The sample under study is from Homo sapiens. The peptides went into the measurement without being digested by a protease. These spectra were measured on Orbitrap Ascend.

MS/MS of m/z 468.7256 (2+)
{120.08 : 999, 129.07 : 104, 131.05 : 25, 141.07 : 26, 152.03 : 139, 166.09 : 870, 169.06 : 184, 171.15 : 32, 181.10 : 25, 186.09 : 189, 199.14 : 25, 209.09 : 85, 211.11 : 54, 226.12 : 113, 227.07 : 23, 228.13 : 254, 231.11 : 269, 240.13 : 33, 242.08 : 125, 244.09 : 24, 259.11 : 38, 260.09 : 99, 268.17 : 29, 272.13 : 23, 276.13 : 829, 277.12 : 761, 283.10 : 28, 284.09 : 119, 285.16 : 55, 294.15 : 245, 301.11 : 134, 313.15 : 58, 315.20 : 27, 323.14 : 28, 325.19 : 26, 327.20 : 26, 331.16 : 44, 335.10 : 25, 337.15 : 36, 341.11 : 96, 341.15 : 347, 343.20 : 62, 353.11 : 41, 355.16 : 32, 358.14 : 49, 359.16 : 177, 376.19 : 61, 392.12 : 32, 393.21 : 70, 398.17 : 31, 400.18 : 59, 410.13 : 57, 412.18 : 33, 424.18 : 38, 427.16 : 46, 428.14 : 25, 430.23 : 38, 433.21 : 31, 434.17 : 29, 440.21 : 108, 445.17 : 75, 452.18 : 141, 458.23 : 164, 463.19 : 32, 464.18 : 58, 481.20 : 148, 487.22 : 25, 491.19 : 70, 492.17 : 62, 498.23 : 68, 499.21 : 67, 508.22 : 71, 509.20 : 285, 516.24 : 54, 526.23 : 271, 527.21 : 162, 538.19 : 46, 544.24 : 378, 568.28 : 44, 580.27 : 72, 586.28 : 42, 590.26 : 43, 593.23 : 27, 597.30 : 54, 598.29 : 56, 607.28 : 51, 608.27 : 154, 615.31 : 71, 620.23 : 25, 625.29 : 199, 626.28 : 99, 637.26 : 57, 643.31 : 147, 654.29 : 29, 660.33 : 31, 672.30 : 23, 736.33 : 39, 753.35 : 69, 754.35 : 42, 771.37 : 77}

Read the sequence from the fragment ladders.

A neutral mass of 935.437 Da follows from the precursor at m/z 468.7256 with charge 2+.

y ladder, read from the C-terminal end, beginning with water plus a proton (19.018):
y1 166.09: +147.07 = F
y2 294.15: +128.06 = Q
y3 393.21: +99.06 = V
Delta mass, final y ion to intact peptide (MH+): 543.23 = a stretch that the mass alone does not identify

We read the b series from the N-terminus, starting from a proton (1.007):
b2 186.09: +185.08 = perhaps A + N, or G + Q (order unknown)
b3 301.11: +115.02 = D
b4 358.14: +57.03 = G
b5 445.17: +87.03 = S
b6 544.24: +99.07 = V
b7 643.31: +99.07 = V
b8 771.37: +128.06 = Q
Last b -> MH+ - H2O (whole peptide): 147.06 = F

Putting the steps together: [185.08 Da]DGSVVQF. This is not a full sequence.

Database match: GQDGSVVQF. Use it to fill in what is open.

185.08 Da is GQ, whose residues add up to 185.080.
The peptide's calculated mass is 935.435 Da.

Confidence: highly likely, 90%
Other contenders: QGDGSVVQF (less likely, 10%)
Fragment matches, taking the likeliest candidate: 120.08: Imm-F | 166.09: y1 | 169.06: b2-NH3 | 171.15: int(VV-CO) | 186.09: b2 | 199.14: int(VV) | 228.13: int(VQ) | 242.08: int(DGS-H2O) | 244.09: int(QD) | 260.09: int(DGS) | 276.13: y2-H2O | 277.12: y2-NH3 | 283.10: b3-H2O | 284.09: b3-NH3 | 294.15: y2 | 301.11: b3 | 327.20: int(VVQ) | 341.11: b4-NH3 | 343.20: int(GSVV) | 358.14: b4 | 359.16: int(DGSV) | 376.19: y3-NH3 | 393.21: y3 | 427.16: b5-H2O | 428.14: b5-NH3 | 445.17: b5 | 516.24: a6 | 526.23: b6-H2O | 527.21: b6-NH3 | 544.24: b6 | 615.31: a7 | 625.29: b7-H2O | 626.28: b7-NH3 | 643.31: b7 | 753.35: b8-H2O | 754.35: b8-NH3 | 771.37: b8